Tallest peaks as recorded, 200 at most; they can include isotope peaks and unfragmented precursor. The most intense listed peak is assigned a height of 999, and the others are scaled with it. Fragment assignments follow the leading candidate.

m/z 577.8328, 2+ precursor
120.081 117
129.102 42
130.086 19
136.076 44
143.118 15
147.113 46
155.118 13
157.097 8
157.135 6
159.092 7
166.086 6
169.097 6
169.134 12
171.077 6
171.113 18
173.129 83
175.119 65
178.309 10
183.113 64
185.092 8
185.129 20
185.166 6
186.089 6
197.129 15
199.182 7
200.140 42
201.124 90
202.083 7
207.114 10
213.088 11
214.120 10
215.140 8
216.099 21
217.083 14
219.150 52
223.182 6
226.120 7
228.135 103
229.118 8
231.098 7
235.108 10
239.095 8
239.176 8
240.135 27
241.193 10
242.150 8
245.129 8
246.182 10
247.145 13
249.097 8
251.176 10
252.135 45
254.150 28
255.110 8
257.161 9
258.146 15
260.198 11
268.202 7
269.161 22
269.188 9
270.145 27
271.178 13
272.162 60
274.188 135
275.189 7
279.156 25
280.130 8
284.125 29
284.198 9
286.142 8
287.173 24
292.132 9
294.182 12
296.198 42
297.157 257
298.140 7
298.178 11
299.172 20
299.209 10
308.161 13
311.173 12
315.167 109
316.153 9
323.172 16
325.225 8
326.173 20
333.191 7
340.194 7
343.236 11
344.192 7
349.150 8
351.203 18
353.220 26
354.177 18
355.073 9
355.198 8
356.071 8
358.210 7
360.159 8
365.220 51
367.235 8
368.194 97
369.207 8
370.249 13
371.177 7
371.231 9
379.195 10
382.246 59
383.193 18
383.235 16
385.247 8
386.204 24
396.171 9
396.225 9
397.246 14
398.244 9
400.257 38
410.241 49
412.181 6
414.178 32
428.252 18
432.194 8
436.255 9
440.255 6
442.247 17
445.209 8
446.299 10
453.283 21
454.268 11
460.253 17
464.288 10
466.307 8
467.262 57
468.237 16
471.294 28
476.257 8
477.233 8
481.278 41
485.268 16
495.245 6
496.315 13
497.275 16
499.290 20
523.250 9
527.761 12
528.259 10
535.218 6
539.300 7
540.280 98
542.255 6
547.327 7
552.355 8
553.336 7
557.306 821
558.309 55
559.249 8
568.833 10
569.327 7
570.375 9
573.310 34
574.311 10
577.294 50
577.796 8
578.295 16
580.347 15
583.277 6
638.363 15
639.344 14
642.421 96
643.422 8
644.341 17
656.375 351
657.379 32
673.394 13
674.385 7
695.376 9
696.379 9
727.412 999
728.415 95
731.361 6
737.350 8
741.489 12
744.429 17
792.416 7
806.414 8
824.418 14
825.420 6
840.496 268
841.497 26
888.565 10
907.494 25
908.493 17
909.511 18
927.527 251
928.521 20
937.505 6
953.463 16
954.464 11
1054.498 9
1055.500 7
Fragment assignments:
* 175.119 = y1 +R
* 274.188 = y2 +V
* 460.253 = y4 +GE
* 557.306 = y5 +P
* 656.375 = y6 +V
* 727.412 = y7 +A
* 840.496 = y8 +I
* 927.527 = y9 +S
* 228.135 = b3 +GGL
* 315.167 = b4 +S
* 428.252 = b5 +I
* 499.290 = b6 +A
* 257.161 = y2-NH3
* 386.204 = y3-NH3
* 442.247 = y4-H2O
* 539.300 = y5-H2O
* 540.280 = y5-NH3
* 638.363 = y6-H2O
* 639.344 = y6-NH3
* 909.511 = y9-H2O
* 297.157 = b4-H2O
* 410.241 = b5-H2O
* 481.278 = b6-H2O
* 580.347 = b7-H2O
* 200.140 = a3
* 287.173 = a4
* 400.257 = a5
* 471.294 = a6
* 143.118 = internal GL-CO
* 157.135 = internal IA-CO
* 169.134 = internal VP-CO
* 171.113 = internal GL
* 173.129 = internal LS-CO
* 183.113 = internal LS-H2O
* 185.129 = internal IA
* 197.129 = internal VP
* 201.124 = internal LS
* 229.118 = internal EV
* 240.135 = internal GLS-H2O
* 254.150 = internal VPG
* 258.146 = internal GLS
* 272.162 = internal SIA
* 284.125 = internal PGE
* 284.198 = internal IAV
* 286.142 = internal GEV
* 371.231 = internal GLSI
* 383.193 = internal VPGE
* 385.247 = internal LSIA
* 275.189 = y2 13C
* 558.309 = y5 13C
* 657.379 = y6 13C
* 728.415 = y7 13C
* 841.497 = y8 13C
Match: GGLSIAVPGEVR
Confidence: very high
Not ruled out: nothing close
PTMs: none
Error: +4.8 ppm
Share of listed intensity explained: 67%
Bonds covered: 8 of 11
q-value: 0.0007
Measured neutral mass: 1153.651 Da
Order not fixed by the main ion series: G1-L3, G9-E10

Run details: enzyme=trypsin. Measurements were performed with Orbitrap Fusion Lumos as the instrument.